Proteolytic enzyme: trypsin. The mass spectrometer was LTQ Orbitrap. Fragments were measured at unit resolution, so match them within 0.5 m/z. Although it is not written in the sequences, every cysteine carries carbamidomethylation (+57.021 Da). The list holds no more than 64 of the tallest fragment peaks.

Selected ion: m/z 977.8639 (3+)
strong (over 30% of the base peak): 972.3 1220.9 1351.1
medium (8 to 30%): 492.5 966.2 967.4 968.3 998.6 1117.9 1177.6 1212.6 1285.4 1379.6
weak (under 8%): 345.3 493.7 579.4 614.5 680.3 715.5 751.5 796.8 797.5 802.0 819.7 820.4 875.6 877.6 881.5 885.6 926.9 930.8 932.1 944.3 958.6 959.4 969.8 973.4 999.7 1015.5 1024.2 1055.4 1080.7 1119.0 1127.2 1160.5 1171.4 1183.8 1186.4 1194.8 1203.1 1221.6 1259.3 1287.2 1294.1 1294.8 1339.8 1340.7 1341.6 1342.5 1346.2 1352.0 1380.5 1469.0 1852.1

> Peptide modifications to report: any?
No reportable modification.

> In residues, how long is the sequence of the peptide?
A total of 31 residues.

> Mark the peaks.
y3 +LGR (345.3), y4 +F (492.5), y5 +S (579.4), y6 +T (680.3), y7 +A (751.5), y21^2+ (1024.2), b7 (614.5), b8 +T (715.5), b10 +GI (885.6), b11 +L (998.6), b13 +GQ (1183.8), b15 +GV (1339.8), b21 (1852.1), b21^2+ (926.9), b26^2+ (1177.6), b27^2+ +S (1220.9), b29^2+ +FL (1351.1), b30^2+ +G (1379.6), y25-18^2+ (1186.4), b25-18^2+ (1117.9), b28-18^2+ (1285.4), b27-17^2+ or a14 (1212.6), p-18^3+ (972.3), b11 isotope (999.7), b15 isotope (1340.7)

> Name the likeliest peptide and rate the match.
* GGVIDTATGILGQGVSLVGGVIDTATSFLGR | confident